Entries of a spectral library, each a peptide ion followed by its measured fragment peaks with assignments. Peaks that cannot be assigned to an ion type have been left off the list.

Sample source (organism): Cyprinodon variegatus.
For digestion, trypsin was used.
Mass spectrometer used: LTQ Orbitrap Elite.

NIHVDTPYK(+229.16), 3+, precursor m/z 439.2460
(110.071,0.33) <H immonium>,
(136.076,0.16) <Y immonium>,
(189.088,0.03) <internal-DT-CO>,
(200.140,0.12) <a2>,
(209.140,0.08) <internal-HV-CO>,
(217.082,0.03) <internal-DT>,
(230.170,0.22) <tag ion>,
(237.135,0.10) <internal-HV>,
(251.151,0.05) <internal-IH>,
(318.701,0.05) <y3++>,
(347.183,0.10) <b3-H2O>,
(350.220,0.03) <internal-IHV>,
(352.162,0.17) <internal-HVD>,
(365.193,0.39) <b3>,
(376.276,1.00) <y1>,
(464.261,0.07) <b4>,
(539.339,0.78) <y2>,
(579.289,0.18) <b5>,
(636.391,0.08) <y3>,
(652.343,0.04) <a6>,
(662.324,0.05) <b6-H2O>,
(680.336,0.03) <b6>
Chance of being right: 99%

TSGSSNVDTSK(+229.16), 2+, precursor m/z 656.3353
(117.066,0.03) <internal-SG-CO>,
(145.061,0.11) <internal-SG>,
(157.061,0.08) <internal-SS-H2O>,
(161.092,0.20) <a2>,
(171.077,0.21) <b2-H2O>,
(175.072,0.03) <internal-SS>,
(186.124,0.07) <internal-NV-CO>,
(189.087,0.21) <b2>,
(202.083,0.16) <internal-SN>,
(214.119,0.03) <internal-NV>,
(228.098,0.25) <b3-H2O>,
(230.171,0.33) <tag ion>,
(246.109,0.05) <b3>,
(301.151,0.03) <internal-SNV>,
(315.131,0.06) <b4-H2O>,
(333.141,0.03) <b4>,
(346.136,0.03) <internal-GSSN>,
(376.276,0.28) <y1>,
(402.163,0.04) <b5-H2O>,
(463.309,0.42) <y2>,
(517.188,0.03) <b6-NH3>,
(546.346,0.03) <y3-H2O>,
(564.356,0.60) <y3>,
(661.373,0.13) <y4-H2O>,
(679.384,1.00) <y4>,
(760.439,0.03) <y5-H2O>,
(778.453,0.25) <y5>,
(892.496,0.12) <y6>,
(979.526,0.08) <y7>
Chance of being right: 99%

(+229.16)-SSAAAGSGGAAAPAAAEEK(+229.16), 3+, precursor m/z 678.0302
(141.102,0.23) <internal-AP-CO>,
(143.082,0.08) <internal-AA>,
(169.097,0.48) <internal-AP>,
(184.072,0.08) <internal-GSG-H2O>,
(202.083,0.14) <internal-GSG>,
(230.170,0.72) <tag ion>,
(240.134,0.42) <internal-AAP>,
(259.104,0.08) <internal-GSGG>,
(311.172,0.11) <internal-AAAP>,
(317.203,0.10) <b1>,
(376.276,0.51) <y1>,
(404.234,0.08) <b2>,
(475.272,0.22) <b3>,
(505.317,0.42) <y2>,
(518.314,0.08) <a4>,
(546.308,0.84) <b4>,
(617.346,0.60) <b5>,
(634.361,0.41) <y3>,
(674.366,1.00) <b6>,
(705.400,0.44) <y4>,
(743.388,0.58) <b7-H2O>,
(761.400,0.11) <b7>,
(776.434,0.45) <y5>,
(818.417,0.16) <b8>,
(847.469,0.27) <y6>,
(857.431,0.30) <b9-H2O>,
(875.440,0.83) <b9>,
(918.479,0.14) <a10>,
(944.524,0.76) <y7>,
(946.478,0.26) <b10>,
(1017.516,0.32) <b11>,
(1088.545,0.09) <b12>
Chance of being right: 99%